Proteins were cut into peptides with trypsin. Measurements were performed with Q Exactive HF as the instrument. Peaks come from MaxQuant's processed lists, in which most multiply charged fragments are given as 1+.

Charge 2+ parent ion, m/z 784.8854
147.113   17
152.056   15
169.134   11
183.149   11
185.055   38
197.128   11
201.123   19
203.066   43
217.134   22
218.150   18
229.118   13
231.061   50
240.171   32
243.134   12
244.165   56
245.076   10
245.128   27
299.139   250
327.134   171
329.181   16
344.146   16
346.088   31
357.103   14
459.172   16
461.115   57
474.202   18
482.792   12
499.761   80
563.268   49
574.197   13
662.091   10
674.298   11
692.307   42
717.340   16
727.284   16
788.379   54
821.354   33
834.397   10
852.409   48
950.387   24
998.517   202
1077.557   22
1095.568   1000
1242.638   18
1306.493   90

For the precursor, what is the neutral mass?
It comes to 1567.756 Da, via (m/z − 1.00728) × 2.

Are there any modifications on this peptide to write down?
No, nothing to report.

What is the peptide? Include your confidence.
YYFPPIANEETPK [almost certain, 99%]

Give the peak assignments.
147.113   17 y1
152.056   15 ?
169.134   11 ?
183.149   11 ?
185.055   38 ?
197.128   11 ?
201.123   19 ?
203.066   43 ?
217.134   22 internal-FP-CO
218.150   18 ?
229.118   13 ?
231.061   50 ?
240.171   32 ?
243.134   12 ?
244.165   56 y2
245.076   10 ?
245.128   27 internal-FP
299.139   250 a2
327.134   171 b2
329.181   16 ?
344.146   16 ?
346.088   31 ?
357.103   14 ?
459.172   16 ?
461.115   57 ?
474.202   18 b3
482.792   12 ?
499.761   80 y9++
563.268   49 ?
574.197   13 ?
662.091   10 ?
674.298   11 ?
692.307   42 ?
717.340   16 y6
727.284   16 ?
788.379   54 y7
821.354   33 ?
834.397   10 ?
852.409   48 ?
950.387   24 ?
998.517   202 y9
1077.557   22 y10-H2O
1095.568   1000 y10
1242.638   18 y11
1306.493   90 ?

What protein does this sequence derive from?
MAP7 domain-containing protein 2 (Map7d2, A2AG50), residues 361 to 373.

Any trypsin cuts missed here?
None.

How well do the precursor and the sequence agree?
A theoretical m/z of 784.8852 puts the error at +0.2 ppm.

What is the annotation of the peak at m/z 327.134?
It is b2 at m/z 327.134: the first 2 residues (YY), charge 1+.